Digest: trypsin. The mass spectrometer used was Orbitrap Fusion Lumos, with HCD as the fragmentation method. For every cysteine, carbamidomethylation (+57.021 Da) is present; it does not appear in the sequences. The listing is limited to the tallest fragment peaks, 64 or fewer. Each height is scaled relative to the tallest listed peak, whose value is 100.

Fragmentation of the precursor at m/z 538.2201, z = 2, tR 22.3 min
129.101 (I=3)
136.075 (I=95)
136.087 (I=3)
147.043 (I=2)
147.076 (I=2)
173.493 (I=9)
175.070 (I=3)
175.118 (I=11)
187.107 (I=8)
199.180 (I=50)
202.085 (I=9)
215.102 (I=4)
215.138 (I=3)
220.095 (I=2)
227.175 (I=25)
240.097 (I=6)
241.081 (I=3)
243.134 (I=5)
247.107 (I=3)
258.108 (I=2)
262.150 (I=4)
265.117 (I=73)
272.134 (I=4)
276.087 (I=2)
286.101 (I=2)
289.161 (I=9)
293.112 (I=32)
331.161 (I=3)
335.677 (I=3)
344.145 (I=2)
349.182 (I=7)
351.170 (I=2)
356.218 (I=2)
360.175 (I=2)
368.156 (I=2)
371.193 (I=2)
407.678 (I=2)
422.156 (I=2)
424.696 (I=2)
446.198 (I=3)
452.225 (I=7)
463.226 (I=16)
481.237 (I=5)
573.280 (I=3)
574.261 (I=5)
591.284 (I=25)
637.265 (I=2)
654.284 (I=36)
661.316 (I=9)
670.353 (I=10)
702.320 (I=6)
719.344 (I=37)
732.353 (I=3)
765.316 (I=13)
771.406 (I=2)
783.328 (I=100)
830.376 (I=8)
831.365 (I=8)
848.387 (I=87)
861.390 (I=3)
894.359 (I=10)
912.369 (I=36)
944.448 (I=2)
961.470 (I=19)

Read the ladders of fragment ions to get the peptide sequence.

The precursor's neutral mass is 1074.426 Da, given m/z 538.2201 and charge 2+.

y series, read from the C-terminus, starting from water plus a proton (19.018):
y1 175.118: +156.100 = R
y2 289.161: +114.043 = N
y3 452.225: +163.064 = Y
y5 654.284: +202.059 = a gap (could be A + M, or D + S, in either order)
y6 783.328: +129.044 = E
y7 912.369: +129.041 = E
Last y ion to whole peptide (MH+): 163.06 = Y

b series, read from the N-terminus, starting from a proton (1.007):
b2 293.112: +292.105 = a gap (could be E + Y, in either order)
b3 422.156: +129.044 = E

The steps fix YEE<gap 202.059>YNR, where a mass stands for residues that they leave open.

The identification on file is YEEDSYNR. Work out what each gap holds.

DS accounts for the 202.059 gap (calc. 202.059).
Peptide mass: 1074.425 Da (calculated).

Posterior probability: 99%
Peak assignments:
y_6+	783.328
imm Y	136.075
a_2+	265.117
y_7+	912.369
y_5+	654.284
b_2+	293.112
y_6-H2O+	765.316
y_1+	175.118
y_7-H2O+	894.359
y_2+	289.161
y_3+	452.225
y_2-NH3+	272.134
b_3+	422.156